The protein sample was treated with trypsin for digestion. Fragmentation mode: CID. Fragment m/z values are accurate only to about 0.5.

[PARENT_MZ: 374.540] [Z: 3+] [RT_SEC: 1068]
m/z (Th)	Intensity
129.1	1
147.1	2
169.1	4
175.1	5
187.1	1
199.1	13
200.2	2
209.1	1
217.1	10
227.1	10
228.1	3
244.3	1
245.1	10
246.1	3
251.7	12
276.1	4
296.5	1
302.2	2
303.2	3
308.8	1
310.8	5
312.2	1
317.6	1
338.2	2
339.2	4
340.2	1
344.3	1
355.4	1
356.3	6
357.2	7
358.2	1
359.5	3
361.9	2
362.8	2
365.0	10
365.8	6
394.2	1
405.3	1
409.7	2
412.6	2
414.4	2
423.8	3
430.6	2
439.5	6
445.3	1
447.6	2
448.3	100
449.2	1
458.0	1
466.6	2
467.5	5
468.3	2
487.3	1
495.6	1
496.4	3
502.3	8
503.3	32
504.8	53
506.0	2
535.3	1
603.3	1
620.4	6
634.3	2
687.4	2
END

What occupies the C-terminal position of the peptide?
That is arginine (R).

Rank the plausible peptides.
ILAHANPETR
Estimated confidence: firm, 99%

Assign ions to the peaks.
m/z 175.1: y1+
m/z 276.1: y2+
m/z 502.3: y4+
m/z 251.7: y4++
m/z 448.3: y8++
m/z 504.8: y9++
m/z 227.1: b2+
m/z 620.4: b6+
m/z 310.8: b6++
m/z 423.8: b8++
m/z 199.1: a2+
m/z 245.1: b5-H2O++ or b5-NH3++

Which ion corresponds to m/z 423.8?
The annotation at m/z 423.8 is b8++, which stands for the first 8 residues (ILAHANPE), charge 2+.

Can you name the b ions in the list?
b2, b6 and b8.

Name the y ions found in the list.
y1, y2, y4, y8 and y9.

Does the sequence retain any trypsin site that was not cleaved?
It has none.